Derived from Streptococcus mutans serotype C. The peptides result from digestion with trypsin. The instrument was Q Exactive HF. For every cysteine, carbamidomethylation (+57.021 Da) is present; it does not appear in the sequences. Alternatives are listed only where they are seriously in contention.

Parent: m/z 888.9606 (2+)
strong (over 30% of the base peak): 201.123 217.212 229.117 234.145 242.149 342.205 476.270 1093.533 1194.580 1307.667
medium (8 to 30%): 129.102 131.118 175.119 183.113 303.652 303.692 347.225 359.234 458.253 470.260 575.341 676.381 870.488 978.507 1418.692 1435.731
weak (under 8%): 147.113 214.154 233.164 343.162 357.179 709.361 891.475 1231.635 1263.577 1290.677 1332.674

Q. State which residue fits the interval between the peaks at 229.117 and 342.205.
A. The residue mass of leucine or isoleucine (L/I) is 113.084, which matches the gap of 113.088.

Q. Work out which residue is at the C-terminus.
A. Lysine (K).

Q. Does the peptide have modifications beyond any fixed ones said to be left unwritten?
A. Nope.

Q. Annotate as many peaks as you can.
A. y1 +K at 147.113, y2 +S at 234.145, y3 +I at 347.225, y4 +E at 476.270, y5 +V at 575.341, y6 +T at 676.381, y8 +NT at 891.475, y9 +S at 978.507, y10 +D at 1093.533, y11 +T at 1194.580, y12 +L at 1307.667, y13 +Q at 1435.731, b2 +DL at 229.117, b3 +I at 342.205, b4 +Q at 470.260, y1-H2O at 129.102, y13-NH3 at 1418.692, y13-H2O^2+ at 709.361, a2 at 201.123, int. IQ-CO at 214.154, int. IQ at 242.149

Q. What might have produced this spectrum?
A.
  DLIQLTDSNTTVEISK: high

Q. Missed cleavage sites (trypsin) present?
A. None were missed.

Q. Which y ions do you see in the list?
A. y1, y2, y3, y4, y5, y6, y8, y9, y10, y11, y12 and y13.

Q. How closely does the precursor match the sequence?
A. The deviation from the calculated m/z of 888.9649 is -4.9 ppm.

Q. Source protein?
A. DNA polymerase I (polA, A0AAX1K1A8), residues 143 to 158.